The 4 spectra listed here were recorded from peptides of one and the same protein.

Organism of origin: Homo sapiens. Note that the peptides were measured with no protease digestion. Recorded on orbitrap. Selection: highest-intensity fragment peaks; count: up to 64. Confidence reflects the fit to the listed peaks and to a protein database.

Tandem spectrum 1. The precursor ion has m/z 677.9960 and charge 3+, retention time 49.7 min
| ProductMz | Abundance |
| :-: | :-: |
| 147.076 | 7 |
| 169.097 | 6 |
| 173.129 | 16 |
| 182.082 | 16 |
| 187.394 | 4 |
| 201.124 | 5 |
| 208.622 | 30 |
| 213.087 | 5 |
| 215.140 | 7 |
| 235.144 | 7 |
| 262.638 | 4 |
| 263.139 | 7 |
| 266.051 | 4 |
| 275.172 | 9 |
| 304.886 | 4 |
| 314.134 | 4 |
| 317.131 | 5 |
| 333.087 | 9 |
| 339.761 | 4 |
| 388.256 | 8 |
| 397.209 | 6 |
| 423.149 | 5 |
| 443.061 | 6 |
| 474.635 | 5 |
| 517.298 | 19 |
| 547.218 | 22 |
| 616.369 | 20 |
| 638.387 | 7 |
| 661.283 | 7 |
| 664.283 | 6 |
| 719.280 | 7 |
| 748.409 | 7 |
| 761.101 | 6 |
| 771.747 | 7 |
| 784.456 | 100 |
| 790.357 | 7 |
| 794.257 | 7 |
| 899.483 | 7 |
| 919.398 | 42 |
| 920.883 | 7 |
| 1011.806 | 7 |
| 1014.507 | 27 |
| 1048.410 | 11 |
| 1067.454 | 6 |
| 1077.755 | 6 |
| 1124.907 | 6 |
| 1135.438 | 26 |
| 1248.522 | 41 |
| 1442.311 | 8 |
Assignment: ISSGKSDDEVDDPAVELKQ
ID confidence: very strong
Fragment ions: 147.076 is y1; 169.097 is int. PA; 173.129 is a2; 201.124 is b2; 213.087 is int. DP; 275.172 is y2; 388.256 is y3; 397.209 is int. PAVE; 517.298 is y4; 616.369 is y5; 638.387 is int. PAVELK; 664.283 is b13-H2O++; 784.456 is y7; 790.357 is b8; 899.483 is y8; 919.398 is b9; 1014.507 is y9; 1248.522 is b12

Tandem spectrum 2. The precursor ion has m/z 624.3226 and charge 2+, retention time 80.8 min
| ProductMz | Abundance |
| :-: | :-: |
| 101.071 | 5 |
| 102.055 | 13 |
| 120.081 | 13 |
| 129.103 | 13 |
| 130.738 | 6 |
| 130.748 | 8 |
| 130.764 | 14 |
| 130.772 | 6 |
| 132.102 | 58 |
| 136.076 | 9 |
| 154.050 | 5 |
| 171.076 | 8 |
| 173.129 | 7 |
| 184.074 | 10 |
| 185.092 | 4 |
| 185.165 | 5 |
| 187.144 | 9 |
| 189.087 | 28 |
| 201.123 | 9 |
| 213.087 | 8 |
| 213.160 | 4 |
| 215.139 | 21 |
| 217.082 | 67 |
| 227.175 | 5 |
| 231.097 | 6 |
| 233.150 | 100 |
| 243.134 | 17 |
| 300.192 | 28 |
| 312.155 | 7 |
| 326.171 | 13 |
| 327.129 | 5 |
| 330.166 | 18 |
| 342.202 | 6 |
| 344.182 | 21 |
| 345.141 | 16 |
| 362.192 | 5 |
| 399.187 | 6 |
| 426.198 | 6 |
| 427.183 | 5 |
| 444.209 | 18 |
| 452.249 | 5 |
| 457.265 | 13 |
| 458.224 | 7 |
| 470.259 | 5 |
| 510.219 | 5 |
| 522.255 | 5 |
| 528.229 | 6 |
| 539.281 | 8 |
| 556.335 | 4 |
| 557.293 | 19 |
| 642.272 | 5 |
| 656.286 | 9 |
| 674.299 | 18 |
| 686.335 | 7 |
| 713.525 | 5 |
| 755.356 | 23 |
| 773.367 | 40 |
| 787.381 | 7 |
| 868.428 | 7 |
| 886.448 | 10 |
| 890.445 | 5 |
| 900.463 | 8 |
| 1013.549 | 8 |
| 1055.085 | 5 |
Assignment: SELSEQVLETL
ID confidence: very strong
Fragment ions: 101.071 is imm Q; 102.055 is imm E; 132.102 is y1; 173.129 is int. LS-CO; 185.165 is int. VL-CO; 189.087 is a2; 201.123 is int. LS; 213.087 is int. ET-H2O; 213.160 is int. VL; 215.139 is y2-H2O; 217.082 is b2; 231.097 is int. ET; 233.150 is y2; 243.134 is int. EL; 312.155 is b3-H2O; 327.129 is int. SEQ-H2O; 330.166 is b3; 342.202 is int. VLE; 344.182 is y3-H2O; 345.141 is int. SEQ; 362.192 is y3; 399.187 is b4-H2O; 444.209 is int. SEQV; 457.265 is y4-H2O; 458.224 is int. LSEQ; 470.259 is int. EQVL; 528.229 is b5-H2O; 556.335 is y5-H2O; 656.286 is b6-H2O; 674.299 is b6; 755.356 is b7-H2O; 773.367 is b7; 886.448 is b8; 900.463 is y8-H2O; 1013.549 is y9-H2O

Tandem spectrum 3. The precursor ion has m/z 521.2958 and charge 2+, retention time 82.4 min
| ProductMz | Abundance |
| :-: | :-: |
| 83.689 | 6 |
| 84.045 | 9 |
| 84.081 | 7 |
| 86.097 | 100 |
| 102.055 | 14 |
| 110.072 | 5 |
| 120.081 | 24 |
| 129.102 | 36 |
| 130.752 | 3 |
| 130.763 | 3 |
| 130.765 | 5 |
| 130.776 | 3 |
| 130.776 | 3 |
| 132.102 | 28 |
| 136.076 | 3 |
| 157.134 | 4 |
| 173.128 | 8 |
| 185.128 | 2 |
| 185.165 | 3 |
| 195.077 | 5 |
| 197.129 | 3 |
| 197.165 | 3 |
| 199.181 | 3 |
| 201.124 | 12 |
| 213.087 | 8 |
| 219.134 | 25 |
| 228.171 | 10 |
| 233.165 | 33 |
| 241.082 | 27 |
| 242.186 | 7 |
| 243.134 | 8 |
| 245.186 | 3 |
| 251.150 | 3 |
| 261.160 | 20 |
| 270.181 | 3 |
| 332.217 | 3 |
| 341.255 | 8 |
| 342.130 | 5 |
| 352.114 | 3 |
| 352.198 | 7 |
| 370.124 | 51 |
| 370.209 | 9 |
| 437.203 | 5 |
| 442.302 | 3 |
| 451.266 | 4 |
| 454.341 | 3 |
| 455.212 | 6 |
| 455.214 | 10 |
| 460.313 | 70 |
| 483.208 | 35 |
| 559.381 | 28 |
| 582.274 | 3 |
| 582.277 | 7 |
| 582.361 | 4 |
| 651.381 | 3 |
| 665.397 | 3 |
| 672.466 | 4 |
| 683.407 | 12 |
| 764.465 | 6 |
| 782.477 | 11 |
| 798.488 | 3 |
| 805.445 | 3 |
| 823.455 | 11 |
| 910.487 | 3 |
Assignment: (pyro)-QEELVKISL
ID confidence: very strong
Fragment ions: 84.045 is a1; 84.081 is imm K-NH3; 86.097 is imm L/I; 102.055 is imm E; 132.102 is y1; 201.124 is y2-H2O; 213.087 is a2; 219.134 is y2; 228.171 is int. VK; 241.082 is b2; 242.186 is int. KI; 243.134 is int. EL; 332.217 is y3; 341.255 is int. LVK; 342.130 is a3; 352.114 is b3-H2O; 370.124 is b3; 442.302 is y4-H2O; 454.341 is int. LVKI; 455.214 is a4; 460.313 is y4; 483.208 is b4; 559.381 is y5; 582.277 is b5; 672.466 is y6; 805.445 is b7-H2O; 823.455 is b7; 910.487 is b8

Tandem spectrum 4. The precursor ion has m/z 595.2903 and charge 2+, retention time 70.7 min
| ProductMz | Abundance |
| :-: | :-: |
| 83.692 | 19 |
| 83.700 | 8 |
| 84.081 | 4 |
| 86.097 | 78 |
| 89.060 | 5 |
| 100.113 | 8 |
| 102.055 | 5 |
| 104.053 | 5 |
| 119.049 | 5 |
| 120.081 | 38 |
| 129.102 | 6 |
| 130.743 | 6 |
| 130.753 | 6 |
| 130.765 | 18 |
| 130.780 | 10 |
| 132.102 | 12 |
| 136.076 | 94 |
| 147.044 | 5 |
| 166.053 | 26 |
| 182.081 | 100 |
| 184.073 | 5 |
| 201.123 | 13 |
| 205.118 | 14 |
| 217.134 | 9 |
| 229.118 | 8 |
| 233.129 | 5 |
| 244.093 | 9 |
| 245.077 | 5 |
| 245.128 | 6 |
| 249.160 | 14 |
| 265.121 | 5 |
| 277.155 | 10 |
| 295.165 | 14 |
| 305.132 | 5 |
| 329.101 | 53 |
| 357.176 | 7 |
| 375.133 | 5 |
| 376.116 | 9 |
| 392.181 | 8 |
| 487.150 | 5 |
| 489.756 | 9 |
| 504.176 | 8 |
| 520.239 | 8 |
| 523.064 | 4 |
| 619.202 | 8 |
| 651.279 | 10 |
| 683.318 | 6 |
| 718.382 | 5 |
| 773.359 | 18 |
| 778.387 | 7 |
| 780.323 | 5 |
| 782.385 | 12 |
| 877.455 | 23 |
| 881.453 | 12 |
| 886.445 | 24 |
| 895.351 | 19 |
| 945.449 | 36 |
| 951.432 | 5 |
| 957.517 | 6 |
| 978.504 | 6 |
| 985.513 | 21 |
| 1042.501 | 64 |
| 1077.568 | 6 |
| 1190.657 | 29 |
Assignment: FPYVRDFVM(ox)
ID confidence: very strong
Fragment ions: 102.055 is y1-CH4SO; 104.053 is imm M; 120.081 is imm F; 136.076 is imm Y; 166.053 is y1; 201.123 is y2-CH4SO; 217.134 is a2; 245.128 is b2; 265.121 is y2; 683.318 is y5; 718.382 is y6-CH4SO; 778.387 is b6; 782.385 is y6; 881.453 is y7-CH4SO; 945.449 is y7; 978.504 is y8-CH4SO; 1042.501 is y8
Probable co-eluting peptide: YLDQMEDLY/2 at m/z 595.26, with 182.081 is y1; 277.155 is b2; 295.165 is y2; 392.181 is b3; 520.239 is b4; 651.279 is b5; 780.323 is b6; 895.351 is b7

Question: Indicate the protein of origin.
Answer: Collagen alpha-3(VI) chain (COL6A3, P12111).